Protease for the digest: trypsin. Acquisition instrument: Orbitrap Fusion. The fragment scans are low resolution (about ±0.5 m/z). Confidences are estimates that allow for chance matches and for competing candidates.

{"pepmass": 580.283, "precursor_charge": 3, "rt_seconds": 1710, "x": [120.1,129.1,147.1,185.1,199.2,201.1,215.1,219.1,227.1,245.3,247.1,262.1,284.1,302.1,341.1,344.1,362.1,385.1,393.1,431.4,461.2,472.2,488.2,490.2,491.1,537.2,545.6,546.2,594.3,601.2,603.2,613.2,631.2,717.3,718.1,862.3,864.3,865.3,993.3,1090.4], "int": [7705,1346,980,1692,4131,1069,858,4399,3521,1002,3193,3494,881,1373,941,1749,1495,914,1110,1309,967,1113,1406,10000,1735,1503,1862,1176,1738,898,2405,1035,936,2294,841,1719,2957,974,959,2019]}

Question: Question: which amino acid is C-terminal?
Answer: Lysine (K)

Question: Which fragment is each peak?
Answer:
| m/z | ion |
|---|---|
| 147.1 | y1 |
| 262.1 | y2 |
| 393.1 | y3 |
| 490.2 | y4 |
| 603.2 | y5 |
| 302.1 | y5^2 |
| 717.3 | y6 |
| 864.3 | y7 |
| 993.3 | y8 |
| 1090.4 | y9 |
| 545.6 | y9^2 |
| 247.1 | b2 |
| 461.2 | b4 |
| 129.1 | y1-18 |
| 472.2 | y4-18 |
| 488.2 | y8-18^2 |
| 219.1 | a2 |
| 537.2 | y9-17^2 or y9-18^2 |
| 120.1 | imm F |
| 491.1 | y4 iso1 |
| 718.1 | y6 iso1 |
| 865.3 | y7 iso1 |

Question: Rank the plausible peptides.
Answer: VFVDSTPEFNLPMDK
ID confidence: secure